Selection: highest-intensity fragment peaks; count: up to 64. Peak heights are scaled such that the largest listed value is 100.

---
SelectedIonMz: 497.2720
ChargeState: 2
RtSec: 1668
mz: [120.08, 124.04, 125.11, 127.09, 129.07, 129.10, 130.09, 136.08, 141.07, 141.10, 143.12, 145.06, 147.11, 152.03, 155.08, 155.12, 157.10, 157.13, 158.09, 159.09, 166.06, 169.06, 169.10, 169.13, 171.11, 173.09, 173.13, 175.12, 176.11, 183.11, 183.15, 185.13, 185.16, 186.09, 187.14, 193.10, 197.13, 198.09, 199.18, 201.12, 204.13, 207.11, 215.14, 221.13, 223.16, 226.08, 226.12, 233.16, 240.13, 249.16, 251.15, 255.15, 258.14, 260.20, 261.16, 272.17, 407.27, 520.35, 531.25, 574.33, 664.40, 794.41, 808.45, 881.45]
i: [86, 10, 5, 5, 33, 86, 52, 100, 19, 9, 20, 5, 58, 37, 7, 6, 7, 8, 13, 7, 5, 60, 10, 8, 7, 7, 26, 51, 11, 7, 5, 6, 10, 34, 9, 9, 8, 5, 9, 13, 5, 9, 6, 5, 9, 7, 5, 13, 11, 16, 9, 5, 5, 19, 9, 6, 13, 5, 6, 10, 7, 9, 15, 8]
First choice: GQGSGSLFIK (prob. 0.99)
Modified residues: none; Error: +0.4 ppm; Explained intensity: 43%; Cleavages seen: 6 of 9; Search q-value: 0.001; Order not shown by the fragments: G1-Q2, G3-S4, G5-S6
Fragment matches: 147.11 [y1], 260.20 [y2], 407.27 [y3], 520.35 [y4], 664.40 [y6], 808.45 [y8], 186.09 [b2], 129.10 [y1-H2O], 130.09 [y1-NH3], 169.06 [b2-NH3], 226.08 [b3-NH3], 158.09 [a2], 240.13 [int. GSL-H2O], 258.14 [int. GSL], 120.08 [immonium F]

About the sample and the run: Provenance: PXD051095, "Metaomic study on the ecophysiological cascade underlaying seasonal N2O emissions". For digestion, trypsin was used. These are HCD spectra acquired on Q Exactive Plus.